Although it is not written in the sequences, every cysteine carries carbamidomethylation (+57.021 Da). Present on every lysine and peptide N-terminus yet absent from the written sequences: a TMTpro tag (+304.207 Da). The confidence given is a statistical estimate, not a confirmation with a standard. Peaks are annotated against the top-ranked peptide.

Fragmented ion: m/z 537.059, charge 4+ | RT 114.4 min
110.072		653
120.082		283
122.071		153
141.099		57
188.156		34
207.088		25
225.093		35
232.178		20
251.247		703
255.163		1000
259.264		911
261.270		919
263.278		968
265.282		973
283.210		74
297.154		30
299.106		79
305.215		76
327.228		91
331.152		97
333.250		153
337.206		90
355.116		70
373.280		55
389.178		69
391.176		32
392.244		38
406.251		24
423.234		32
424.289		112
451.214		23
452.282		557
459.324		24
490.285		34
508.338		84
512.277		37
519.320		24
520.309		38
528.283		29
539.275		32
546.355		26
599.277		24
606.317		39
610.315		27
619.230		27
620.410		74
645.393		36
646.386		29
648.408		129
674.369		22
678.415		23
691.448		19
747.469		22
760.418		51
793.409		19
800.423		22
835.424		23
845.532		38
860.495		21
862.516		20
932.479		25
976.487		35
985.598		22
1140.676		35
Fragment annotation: y2 508.338, y3 645.393, y4 760.418, b1 452.282, b3 648.408, b4 747.469, a1 424.289, a3 620.410, H immonium 110.072, F immonium 120.082, tag ion 305.215
Top hit: FPVVTIMGHVDHGK - very likely, 90%
Formula: C86[13C]14H159N21[15N]4O24S
Share of listed intensity explained: 22%
Cleavages seen: 6 of 13
Measured neutral mass: 2144.207 Da
Order not shown by the fragments: P2-V3, T5-V10, G13-K14

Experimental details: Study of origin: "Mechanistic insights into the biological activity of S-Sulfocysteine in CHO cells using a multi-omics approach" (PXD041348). This sample is of Cricetulus griseus origin. Sample details: run type: fraction series; strain: CHO-K1 GS; material: cells; extract: tryptic peptides, high pH reversed-phase fraction; fraction: fraction 4. Proteolysis was carried out with trypsin. Instrument used: timsTOF Pro.